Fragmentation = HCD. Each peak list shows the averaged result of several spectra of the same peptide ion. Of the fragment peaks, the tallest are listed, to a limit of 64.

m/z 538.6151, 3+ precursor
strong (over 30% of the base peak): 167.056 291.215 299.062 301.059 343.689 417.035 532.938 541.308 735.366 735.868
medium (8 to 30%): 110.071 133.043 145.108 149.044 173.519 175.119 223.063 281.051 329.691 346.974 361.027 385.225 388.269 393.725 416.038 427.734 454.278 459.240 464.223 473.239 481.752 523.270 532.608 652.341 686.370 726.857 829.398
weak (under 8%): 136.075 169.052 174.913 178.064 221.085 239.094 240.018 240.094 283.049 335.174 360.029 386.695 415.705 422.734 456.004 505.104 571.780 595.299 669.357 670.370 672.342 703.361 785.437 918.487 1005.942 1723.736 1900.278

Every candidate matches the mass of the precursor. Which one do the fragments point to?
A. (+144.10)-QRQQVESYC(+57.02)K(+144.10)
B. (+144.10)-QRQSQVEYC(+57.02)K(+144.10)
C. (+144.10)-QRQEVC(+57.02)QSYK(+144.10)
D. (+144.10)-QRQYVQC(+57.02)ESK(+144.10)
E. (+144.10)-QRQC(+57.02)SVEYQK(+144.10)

Option C. How many b and y ions match? 2 for A, 1 for B, 8 for C, 1 for D and 1 for E.

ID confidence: 0.99
Identified fragments: b4^2 at 343.689, y1 at 291.215, p-NH3^3 at 532.938, y3 at 541.308, b6^2 at 473.239, y4-NH3 at 652.341, y2 at 454.278, y5 at 829.398, p-H2O^3 at 532.608, b4 at 686.370, tag ion at 145.108, immonium C(cam) at 133.043, immonium Y at 136.075, b8-H2O^2 at 571.780, b5 at 785.437, b4-NH3^2 at 335.174